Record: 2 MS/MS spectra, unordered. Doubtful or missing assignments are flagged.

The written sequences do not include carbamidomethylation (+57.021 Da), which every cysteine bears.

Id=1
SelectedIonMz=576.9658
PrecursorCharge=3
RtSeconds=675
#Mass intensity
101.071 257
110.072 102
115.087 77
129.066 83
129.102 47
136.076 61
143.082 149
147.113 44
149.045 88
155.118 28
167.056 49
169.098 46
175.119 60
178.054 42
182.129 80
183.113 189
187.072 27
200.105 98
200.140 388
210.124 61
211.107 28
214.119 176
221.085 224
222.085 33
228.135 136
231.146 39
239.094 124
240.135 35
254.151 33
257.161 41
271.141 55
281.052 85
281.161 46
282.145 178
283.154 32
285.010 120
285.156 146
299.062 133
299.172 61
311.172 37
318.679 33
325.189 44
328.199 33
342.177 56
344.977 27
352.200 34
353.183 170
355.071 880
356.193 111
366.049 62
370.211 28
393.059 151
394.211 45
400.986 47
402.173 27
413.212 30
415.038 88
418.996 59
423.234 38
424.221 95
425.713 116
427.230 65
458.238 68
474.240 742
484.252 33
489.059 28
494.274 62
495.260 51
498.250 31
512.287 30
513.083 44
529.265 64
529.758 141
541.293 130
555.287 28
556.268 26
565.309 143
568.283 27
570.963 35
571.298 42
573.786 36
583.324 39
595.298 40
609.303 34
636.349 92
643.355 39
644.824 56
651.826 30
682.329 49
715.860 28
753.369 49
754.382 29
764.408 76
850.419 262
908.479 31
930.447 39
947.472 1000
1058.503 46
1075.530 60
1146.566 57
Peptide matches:
- QVAAAAAAQPPASHGPER, 99%
Matched intensity: 61%; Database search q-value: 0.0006; From protein: BAG family molecular chaperone regulator 3 (BAG3, O95817); Residues: 153-170; Taxon: Homo sapiens; Measured neutral mass: 1727.876 Da
Fragment matches:
y9	947.47
y9 2+	474.24
a2	200.14
y8	850.42
a1	101.07
b3-NH3	282.15
internal AAA	214.12
b4-NH3	353.18
internal AA	143.08
internal AAAA	285.16
b7-H2O	565.31
y10-NH3 2+	529.76
b2	228.14
y8 2+	425.71
imm. H	110.07
internal AQ	200.11
b5-NH3	424.22
b8-H2O	636.35
internal AA-CO	115.09
b9-H2O	764.41
y4	458.24
y10-H2O 2+	529.27
b6-H2O	494.27
b2-H2O	210.12
b3	299.17
y1	175.12
y10	1075.53
y11	1146.57
internal AAAQ	342.18
y13 2+	644.82
internal AAQ	271.14
b6-NH3	495.26
y6	682.33
y7	753.37
internal PA	169.10
y10-NH3	1058.50
b3-H2O	281.16
internal AQPP	394.21
precursor-NH3 3+	571.30
y5	595.30
b7	583.32
y9-NH3	930.45
b5-H2O	423.23
y11 2+	573.79
precursor-H2O 3+	570.96
y12 2+	609.30
b4-H2O	352.20
b6	512.29
b2-NH3	211.11
b4	370.21
y15 2+	715.86

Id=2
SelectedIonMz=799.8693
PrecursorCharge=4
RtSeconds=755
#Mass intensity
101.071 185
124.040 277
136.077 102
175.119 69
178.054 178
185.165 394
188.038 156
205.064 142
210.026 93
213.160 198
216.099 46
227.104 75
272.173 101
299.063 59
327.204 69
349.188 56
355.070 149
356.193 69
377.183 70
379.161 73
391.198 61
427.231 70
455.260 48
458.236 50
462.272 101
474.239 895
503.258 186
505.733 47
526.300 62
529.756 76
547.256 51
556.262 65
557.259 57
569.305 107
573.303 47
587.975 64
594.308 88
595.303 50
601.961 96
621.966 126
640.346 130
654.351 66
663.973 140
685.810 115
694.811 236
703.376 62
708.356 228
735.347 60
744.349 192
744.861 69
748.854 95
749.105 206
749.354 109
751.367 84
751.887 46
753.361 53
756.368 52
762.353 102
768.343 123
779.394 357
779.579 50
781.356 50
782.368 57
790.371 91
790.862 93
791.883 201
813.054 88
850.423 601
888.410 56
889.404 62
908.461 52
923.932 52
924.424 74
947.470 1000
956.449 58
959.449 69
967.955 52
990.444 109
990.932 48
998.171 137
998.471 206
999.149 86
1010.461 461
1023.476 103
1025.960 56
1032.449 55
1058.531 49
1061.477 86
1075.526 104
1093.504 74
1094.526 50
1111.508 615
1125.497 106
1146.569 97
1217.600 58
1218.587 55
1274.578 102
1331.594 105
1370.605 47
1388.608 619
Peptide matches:
- GM[Oxidation]PETTQPDKQCGQVAAAAAAQPPASHGPER plus a sodium ion in place of a proton (+21.982 Da), site not determined, 40%
Measured neutral mass: 3195.448 Da
Fragment matches:
y9	947.47
y9 2+	474.24
y8	850.42
y29 4+ isotope	749.11
imm. Q	101.07
b2	205.06
b19 2+	990.44
y29 4+ 2nd isotope	749.35
b22 2+	1125.50
y10	1075.53
y11	1146.57
y29 4+	748.85
b21 2+	1061.48
y16 2+	751.37
y10-NH3 2+	529.76
y7 2+	377.18
internal GQVA	356.19
y1	175.12
y7-H2O	735.35
y12	1217.60
internal PETTQ	557.26
b20 2+	1025.96
y24 2+	1218.59
y7	753.36
y5	595.30
y4	458.24

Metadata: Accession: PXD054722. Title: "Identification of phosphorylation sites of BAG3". Derived from Homo sapiens. Digest: trypsin. The instrument in this experiment was Q Exactive; ions were fragmented by HCD.